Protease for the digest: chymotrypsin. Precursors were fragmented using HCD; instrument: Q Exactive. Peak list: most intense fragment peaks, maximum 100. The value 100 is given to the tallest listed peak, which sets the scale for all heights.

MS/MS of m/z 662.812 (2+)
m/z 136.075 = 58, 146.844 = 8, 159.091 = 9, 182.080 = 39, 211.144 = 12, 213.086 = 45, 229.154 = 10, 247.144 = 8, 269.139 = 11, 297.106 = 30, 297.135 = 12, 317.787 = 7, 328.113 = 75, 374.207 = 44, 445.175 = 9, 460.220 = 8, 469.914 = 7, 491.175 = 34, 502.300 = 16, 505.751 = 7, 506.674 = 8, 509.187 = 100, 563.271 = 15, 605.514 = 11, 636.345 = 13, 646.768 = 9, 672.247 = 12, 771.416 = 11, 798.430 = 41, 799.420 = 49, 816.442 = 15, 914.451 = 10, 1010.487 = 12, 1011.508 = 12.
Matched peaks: y(1) (182.080); y(2) (297.106); y(4) (509.187); y(5) (672.247); y(8) (1010.487); y(8)^2 (505.751); b(6) (816.442); y(4)-18 (491.175); b(2)-18 (297.135); b(5)-17 (636.345); b(6)-18 (798.430); b(6)-17 (799.420); b(8)-17 (1011.508); b(9)-18^2 (563.271); internal-PL (211.144); internal-PD (213.086); internal-PDD (328.113); internal-PLY (374.207); internal-KPLY (502.300); immonium Y (136.075); immonium W (159.091)
Proposed peptide: QWKPLYPDDY
Probability: 99%
Mods: none
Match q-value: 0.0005
From protein: ADAMTS-like protein 2 (Adamtsl2, Q7TSK7)
Precursor neutral mass: 1323.609 Da
Cleavage: one end was not made by the enzyme